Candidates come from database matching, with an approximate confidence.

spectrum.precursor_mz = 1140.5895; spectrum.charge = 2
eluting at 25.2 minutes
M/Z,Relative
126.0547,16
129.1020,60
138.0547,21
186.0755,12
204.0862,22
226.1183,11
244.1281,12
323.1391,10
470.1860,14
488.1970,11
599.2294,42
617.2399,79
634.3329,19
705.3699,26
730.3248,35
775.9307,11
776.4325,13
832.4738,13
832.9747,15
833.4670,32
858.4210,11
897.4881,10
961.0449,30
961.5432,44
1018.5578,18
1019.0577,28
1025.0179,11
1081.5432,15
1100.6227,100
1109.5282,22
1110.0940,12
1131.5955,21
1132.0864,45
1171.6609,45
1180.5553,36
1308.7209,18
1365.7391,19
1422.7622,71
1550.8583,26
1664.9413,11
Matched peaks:
634.3329,y6
705.3699,y7 +A
833.4670,y8 +K
1100.6227,y11 +PAV
1171.6609,y12 +A
1308.7209,y13 +H
1365.7391,y14 +G
1422.7622,y15 +G
1550.8583,y16 +K
775.9307,y16(2+)
832.4738,y17(2+) +L
961.0449,y19(2+) +KE
1018.5578,y20(2+) +D
488.1970,b4
617.2399,b5 +E
730.3248,b6 +L
858.4210,b7 +K
1109.5282,b10 +GGH
1180.5553,b11 +A
470.1860,b4-H2O
599.2294,b5-H2O
1131.5955,prec-H2O(2+)
1132.0864,prec-NH3(2+)
244.1281,internal-DK
776.4325,y16(2+)+i
832.9747,y17(2+)+i
961.5432,y19(2+)+i
1019.0577,y20(2+)+i
Shortlist:
* [Acetyl]-SDDKELKGGHAPAVKAGGMRIT (99%)
Mods: acetylation on the N-terminus
Chemical formula: C96H162N30O32S
Precursor mass error: -2.1 ppm
Share of listed intensity explained: 80%
Bonds covered: 13 of 21

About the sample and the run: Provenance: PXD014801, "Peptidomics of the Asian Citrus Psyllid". The sample derives from Diaphorina citri. Undigested sample; no protease applied. The peptides were measured on Orbitrap Fusion Lumos.